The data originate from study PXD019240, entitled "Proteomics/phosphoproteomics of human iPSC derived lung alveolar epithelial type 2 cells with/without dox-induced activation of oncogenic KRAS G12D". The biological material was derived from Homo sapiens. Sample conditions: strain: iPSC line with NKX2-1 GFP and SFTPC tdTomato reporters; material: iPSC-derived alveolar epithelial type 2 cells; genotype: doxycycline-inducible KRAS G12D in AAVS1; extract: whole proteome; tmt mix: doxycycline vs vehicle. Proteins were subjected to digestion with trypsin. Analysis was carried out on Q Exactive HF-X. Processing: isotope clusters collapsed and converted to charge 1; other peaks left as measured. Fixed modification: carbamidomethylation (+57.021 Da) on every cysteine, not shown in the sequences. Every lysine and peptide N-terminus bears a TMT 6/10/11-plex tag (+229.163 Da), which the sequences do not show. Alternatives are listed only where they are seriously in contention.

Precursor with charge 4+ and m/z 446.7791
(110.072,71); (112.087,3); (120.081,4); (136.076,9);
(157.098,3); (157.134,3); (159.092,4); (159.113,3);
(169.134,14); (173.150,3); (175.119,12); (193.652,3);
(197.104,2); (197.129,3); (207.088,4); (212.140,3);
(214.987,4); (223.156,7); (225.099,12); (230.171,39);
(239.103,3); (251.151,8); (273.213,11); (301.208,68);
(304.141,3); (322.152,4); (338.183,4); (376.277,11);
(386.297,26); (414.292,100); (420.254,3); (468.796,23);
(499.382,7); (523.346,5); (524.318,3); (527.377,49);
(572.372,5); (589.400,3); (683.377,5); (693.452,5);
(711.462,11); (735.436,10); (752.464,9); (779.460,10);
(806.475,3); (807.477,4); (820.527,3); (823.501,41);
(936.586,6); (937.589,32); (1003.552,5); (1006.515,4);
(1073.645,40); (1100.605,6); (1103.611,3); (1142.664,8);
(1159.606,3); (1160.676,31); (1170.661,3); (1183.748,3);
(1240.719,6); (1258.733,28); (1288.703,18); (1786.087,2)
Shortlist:
* AIIPSHLAYGKR (confidence 99%)
PTMs: only the fixed ones; Elemental formula: C77[13C]8H140N20[15N]2O19; Mass error: -0.1 ppm; Bond coverage: 10 of 11; Order not fixed by the main ion series: G10-K11
Fragment assignments:
ion	m/z
b2	414.292
Imm-H	110.072
b1	301.208
b3	527.377
y5	823.501
y7	1073.645
tag ion	230.171
y8	1160.676
a2	386.297
y6^2	468.796
y1	175.119
int. SH	225.099
a1	273.213
b5	711.462
y4-NH3	735.436
y4	752.464
Imm-Y	136.076
int. HL	251.151
y8-H2O	1142.664
int. HL-CO	223.156
a3	499.382
y6	936.586
b5-H2O	693.452
y3-NH3	572.372
int. SHL	338.183
int. SH-H2O	207.088
int. PSH	322.152
int. PSH-H2O	304.141
Imm-R-NH3	112.087
y3	589.400
y5-NH3	806.475
int. SH-CO	197.104